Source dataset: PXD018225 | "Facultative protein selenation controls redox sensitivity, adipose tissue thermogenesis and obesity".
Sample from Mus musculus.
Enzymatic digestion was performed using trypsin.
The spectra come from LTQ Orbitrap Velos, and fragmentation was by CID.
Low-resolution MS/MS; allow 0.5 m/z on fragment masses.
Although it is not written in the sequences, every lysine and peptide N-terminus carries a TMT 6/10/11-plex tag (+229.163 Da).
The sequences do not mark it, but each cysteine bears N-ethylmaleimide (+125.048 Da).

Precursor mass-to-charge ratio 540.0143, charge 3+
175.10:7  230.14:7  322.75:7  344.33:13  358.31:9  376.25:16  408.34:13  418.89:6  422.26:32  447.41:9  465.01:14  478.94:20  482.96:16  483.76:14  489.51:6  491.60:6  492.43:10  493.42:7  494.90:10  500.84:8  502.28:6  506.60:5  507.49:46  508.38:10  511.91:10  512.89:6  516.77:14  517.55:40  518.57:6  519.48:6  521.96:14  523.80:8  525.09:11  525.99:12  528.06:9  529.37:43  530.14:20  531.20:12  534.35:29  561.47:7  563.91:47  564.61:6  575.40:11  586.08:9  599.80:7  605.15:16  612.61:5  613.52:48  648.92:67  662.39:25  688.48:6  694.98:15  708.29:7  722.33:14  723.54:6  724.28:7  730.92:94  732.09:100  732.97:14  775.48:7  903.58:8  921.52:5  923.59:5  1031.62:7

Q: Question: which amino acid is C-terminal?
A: Arginine, written R.

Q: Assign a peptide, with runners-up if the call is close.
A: KGAQLGLVAFR
Posterior probability: 0.99
Next best: none close

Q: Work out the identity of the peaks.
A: 175.10 (y1) | 358.31 (b3(2+)) | 376.25 (y3-17) | 422.26 (b4(2+)) | 478.94 (b5(2+)) | 492.43 (y4) | 507.49 (b6(2+)) | 516.77 (y10(2+)) | 534.35 (precursor-18(3+)) | 563.91 (b7(2+)) | 613.52 (b8(2+)) | 648.92 (b9(2+)) | 662.39 (y6) | 722.33 (b10(2+)) | 775.48 (y7) | 903.58 (y8) | 1031.62 (y10)